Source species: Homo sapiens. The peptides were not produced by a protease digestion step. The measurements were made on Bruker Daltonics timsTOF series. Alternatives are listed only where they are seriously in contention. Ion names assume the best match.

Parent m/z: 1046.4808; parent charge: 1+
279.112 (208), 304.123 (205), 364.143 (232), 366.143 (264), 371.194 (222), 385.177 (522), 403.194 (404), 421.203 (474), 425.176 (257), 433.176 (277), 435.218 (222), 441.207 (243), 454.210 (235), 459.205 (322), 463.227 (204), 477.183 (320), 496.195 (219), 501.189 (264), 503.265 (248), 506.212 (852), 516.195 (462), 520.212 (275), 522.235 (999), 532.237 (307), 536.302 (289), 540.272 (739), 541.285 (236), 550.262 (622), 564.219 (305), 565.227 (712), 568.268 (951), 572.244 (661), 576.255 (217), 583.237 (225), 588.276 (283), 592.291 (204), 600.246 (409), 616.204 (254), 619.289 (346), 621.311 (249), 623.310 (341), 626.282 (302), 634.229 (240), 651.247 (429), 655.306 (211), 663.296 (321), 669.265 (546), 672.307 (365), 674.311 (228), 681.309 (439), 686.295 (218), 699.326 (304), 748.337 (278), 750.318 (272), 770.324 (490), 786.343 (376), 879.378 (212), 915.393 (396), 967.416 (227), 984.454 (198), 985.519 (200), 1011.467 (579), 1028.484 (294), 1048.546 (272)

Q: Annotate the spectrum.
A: 626.282 [y5] | 421.203 [b4] | 568.268 [b5 +F] | 699.326 [b6 +M] | 786.343 [b7 +S] | 915.393 [b8 +E] | 403.194 [b4-H2O] | 550.262 [b5-H2O] | 681.309 [b6-H2O] | 540.272 [a5] | 1028.484 [precursor-H2O] | 366.143 [int(SFM)] | 541.285 [a5+i]

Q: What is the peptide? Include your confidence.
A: FVSSFMSEL - 99%

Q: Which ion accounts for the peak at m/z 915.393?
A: The peak at m/z 915.393 belongs to b8, i.e. the first 8 residues (FVSSFMSE), charge 1+.

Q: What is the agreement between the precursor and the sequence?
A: Theoretical m/z 1046.4863; mass error -5.3 ppm.

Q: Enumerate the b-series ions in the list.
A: b4, b5, b6, b7 and b8.

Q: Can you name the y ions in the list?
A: y5.